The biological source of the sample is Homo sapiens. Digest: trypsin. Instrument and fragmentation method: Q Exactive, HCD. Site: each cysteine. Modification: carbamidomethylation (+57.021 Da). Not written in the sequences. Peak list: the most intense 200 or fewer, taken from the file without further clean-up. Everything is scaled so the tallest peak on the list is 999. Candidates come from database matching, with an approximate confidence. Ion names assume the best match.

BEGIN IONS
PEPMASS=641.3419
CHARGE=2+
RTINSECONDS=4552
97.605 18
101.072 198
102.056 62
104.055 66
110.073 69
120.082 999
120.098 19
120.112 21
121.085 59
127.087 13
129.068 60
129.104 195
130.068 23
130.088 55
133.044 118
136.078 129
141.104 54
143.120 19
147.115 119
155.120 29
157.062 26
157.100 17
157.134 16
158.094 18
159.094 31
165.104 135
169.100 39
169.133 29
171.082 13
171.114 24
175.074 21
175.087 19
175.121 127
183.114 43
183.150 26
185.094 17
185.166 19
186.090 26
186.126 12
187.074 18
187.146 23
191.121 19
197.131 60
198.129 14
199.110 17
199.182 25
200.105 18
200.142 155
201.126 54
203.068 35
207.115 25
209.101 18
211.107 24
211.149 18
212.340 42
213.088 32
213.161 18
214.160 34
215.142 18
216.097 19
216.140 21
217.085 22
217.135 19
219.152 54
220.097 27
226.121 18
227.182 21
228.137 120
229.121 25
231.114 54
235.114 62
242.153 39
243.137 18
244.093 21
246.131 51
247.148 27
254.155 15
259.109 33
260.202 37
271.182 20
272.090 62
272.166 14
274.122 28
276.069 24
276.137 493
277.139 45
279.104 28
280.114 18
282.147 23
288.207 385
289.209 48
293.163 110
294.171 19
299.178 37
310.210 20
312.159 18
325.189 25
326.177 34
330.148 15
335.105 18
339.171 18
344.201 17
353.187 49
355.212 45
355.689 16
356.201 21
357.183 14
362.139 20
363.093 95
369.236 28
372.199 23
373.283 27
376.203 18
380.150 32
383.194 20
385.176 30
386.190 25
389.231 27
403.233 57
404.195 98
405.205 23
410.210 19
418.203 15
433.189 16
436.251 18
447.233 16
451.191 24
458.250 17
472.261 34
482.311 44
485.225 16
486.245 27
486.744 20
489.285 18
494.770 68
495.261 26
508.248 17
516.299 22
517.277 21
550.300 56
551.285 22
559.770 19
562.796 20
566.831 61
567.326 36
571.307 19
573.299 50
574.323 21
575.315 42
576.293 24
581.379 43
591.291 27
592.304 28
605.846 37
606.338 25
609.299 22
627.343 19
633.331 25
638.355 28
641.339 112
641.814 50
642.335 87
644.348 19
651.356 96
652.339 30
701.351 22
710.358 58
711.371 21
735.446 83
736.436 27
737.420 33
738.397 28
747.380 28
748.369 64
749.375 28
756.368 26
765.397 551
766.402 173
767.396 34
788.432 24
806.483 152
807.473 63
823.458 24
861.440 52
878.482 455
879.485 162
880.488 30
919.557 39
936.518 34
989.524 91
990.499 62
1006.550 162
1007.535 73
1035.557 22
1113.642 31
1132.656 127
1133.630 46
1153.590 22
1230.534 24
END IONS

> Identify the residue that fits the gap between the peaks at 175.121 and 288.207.
Delta = 113.086; match: leucine or isoleucine (L/I) (residue mass 113.084).

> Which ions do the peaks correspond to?
101.072 is a2, 120.082 is F immonium, 121.085 is F immonium isotope, 129.068 is b2, 158.094 is y1-NH3, 175.121 is y1, 200.142 is int IN-CO, 201.126 is int DL-CO, 228.137 is int IN, 229.121 is int DL, 242.153 is int QI, 271.182 is y2-NH3, 276.137 is b3, 277.139 is b3 isotope, 288.207 is y2, 289.209 is y2 isotope, 326.177 is y5^2+, 376.203 is a4, 386.190 is b4-H2O, 403.233 is y3, 404.195 is b4, 489.285 is a5, 494.770 is y8-H2O^2+, 495.261 is y8-NH3^2+, 517.277 is b5, 550.300 is y4, 633.331 is y5-H2O, 641.339 is precursor^2+, 651.356 is y5, 747.380 is y6-H2O, 748.369 is y6-NH3, 749.375 is y6-NH3 isotope, 765.397 is y6, 766.402 is y6 isotope, 861.440 is b8-H2O, 878.482 is y7, 879.485 is y7 isotope, 880.488 is y7 2nd isotope, 989.524 is y8-NH3, 1006.550 is y8, 1153.590 is y9

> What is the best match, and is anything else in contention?
#1 GAFQINTFDLR (almost certain)

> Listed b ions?
b2, b3, b4 and b5.